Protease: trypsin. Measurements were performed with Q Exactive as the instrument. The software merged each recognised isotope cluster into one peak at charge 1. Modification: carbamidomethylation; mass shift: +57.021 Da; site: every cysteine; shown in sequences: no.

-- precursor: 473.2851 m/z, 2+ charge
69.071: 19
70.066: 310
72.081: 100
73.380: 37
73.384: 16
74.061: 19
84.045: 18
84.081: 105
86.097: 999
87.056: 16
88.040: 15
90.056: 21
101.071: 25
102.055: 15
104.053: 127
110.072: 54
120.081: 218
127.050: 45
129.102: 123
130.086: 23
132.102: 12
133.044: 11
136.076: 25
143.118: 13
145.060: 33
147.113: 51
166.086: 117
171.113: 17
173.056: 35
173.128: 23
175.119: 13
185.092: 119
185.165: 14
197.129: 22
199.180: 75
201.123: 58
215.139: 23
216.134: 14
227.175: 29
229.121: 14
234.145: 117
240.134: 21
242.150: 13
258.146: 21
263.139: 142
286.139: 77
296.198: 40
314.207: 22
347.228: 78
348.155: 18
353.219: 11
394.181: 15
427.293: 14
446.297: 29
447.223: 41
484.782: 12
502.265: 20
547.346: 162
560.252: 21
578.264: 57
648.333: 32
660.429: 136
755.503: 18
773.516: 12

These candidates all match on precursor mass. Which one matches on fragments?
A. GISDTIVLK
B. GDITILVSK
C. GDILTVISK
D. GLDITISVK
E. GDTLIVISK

C, namely GDILTVISK. Ion matches (b and y): 3 for A, 7 for B, 9 for C, 6 for D and 6 for E.

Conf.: 99%
Fragment assignments:
86.097  immonium L/I
547.346  y5+
660.429  y6+
129.102  y1-H2O+
234.145  y2+
84.081  immonium K-NH3
72.081  immonium V
347.228  y3+
286.139  b3+
199.180  internal IL-CO
201.123  internal TV
147.113  y1+
296.198  internal LTV-H2O
173.056  b2+
145.060  a2+
227.175  internal IL
446.297  y4+
130.086  y1-NH3+
173.128  internal TV-CO
215.139  y4-NH3++
314.207  internal LTV
258.146  a3+
74.061  immonium T
755.503  y7-H2O+
88.040  immonium D
427.293  internal ILTV
216.134  y2-H2O+
773.516  y7+